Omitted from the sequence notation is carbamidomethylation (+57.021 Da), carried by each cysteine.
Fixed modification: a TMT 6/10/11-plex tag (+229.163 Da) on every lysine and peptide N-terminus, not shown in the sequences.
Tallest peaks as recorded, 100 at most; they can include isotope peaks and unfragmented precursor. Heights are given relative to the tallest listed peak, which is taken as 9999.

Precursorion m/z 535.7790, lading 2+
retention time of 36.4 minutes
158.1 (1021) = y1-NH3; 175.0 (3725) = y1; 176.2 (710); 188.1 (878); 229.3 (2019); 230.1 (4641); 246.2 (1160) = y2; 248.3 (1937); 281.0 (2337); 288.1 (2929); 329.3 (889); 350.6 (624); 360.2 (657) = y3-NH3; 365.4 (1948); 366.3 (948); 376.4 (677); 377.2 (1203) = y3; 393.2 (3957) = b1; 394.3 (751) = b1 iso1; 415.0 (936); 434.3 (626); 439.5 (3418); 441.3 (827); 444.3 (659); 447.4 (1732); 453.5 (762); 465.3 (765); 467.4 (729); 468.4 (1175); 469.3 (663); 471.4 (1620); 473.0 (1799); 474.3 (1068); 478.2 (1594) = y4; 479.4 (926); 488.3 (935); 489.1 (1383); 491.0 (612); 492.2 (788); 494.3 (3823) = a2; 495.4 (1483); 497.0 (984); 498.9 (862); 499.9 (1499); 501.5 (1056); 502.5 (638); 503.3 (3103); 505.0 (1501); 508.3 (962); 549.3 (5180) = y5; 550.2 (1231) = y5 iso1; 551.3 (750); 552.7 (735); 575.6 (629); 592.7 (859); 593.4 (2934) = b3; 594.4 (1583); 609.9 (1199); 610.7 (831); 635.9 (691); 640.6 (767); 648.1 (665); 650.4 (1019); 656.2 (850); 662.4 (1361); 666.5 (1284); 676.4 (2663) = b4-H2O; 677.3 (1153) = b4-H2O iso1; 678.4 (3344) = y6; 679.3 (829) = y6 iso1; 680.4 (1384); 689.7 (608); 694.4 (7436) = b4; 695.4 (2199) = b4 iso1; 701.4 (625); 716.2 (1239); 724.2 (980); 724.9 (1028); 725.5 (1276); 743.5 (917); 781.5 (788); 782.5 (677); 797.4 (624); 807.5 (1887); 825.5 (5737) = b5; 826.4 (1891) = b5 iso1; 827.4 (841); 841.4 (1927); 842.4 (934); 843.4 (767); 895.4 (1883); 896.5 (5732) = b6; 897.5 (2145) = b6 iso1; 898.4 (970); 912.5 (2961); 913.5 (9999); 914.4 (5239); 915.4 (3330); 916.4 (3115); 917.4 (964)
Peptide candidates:
1) YEATMAR (0.99)
Precursor error: +0.5 ppm
Backbone bonds with an ion: 6 of 6
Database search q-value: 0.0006

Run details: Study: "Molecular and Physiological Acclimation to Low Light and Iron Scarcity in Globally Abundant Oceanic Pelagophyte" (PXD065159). The analysed material came from Pelagomonas calceolata. Recorded for this sample: strain: CCMP1756; material: cells; medium: Aquil synthetic seawater; mixed conditions: iron replete, deplete and resupply at high and low light, day and night, plus pooled reference; fraction: 4. Proteins were proteolysed with trypsin. Instrument used: LTQ Orbitrap Velos. Fragmentation used: CID. Fragment tolerance: 0.5 m/z.